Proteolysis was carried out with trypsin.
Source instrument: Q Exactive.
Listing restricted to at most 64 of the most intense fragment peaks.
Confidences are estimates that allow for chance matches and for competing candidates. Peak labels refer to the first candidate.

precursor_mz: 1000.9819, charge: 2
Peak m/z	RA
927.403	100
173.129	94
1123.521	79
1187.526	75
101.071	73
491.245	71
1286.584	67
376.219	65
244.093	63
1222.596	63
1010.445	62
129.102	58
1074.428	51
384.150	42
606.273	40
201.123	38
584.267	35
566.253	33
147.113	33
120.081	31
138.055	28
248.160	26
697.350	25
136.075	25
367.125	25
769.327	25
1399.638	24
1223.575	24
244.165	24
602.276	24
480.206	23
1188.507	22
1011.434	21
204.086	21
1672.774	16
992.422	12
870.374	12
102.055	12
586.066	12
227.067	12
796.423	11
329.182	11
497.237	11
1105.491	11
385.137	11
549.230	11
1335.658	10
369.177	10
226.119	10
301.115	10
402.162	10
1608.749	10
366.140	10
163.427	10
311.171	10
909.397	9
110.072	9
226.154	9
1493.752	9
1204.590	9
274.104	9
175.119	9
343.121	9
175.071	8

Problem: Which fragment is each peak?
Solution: Q immonium 101.071 | y1-H2O 129.102 | Y immonium 136.075 | y1 147.113 | a2 173.129 | b2 201.123 | int. QD 244.093 | y2 248.160 | int. DGT 274.104 | int. QDG 301.115 | b3-H2O 311.171 | b3 329.182 | y4 376.219 | int. QDGT 402.162 | y5 491.245 | b6-H2O 584.267 | b6 602.276 | y6 606.273 | b7-H2O 697.350 | y7 769.327 | b8-H2O 796.423 | y8 870.374 | y9-H2O 909.397 | y9 927.403 | y10-CH4SO 1010.445 | y10 1074.428 | y11-CH4SO 1123.521 | y11 1187.526 | y12-CH4SO 1222.596 | y12 1286.584 | y15-CH4SO 1493.752 | y16 1672.774

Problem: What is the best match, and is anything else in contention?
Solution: SIQDGTIVLM(+15.99)GTYDDGATK
Certainty: 0.99

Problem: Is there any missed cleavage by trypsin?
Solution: It has none.

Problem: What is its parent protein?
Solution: FAM3 metabolism regulating signaling molecule C (FAM3C, A0A8D1VZS5), residues 138 to 156 (other genes whose proteins hold it: 4).

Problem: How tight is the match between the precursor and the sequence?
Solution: The theoretical m/z is 1000.9777, which gives an error of +4.2 ppm.

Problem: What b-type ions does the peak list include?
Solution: b2, b3 and b6.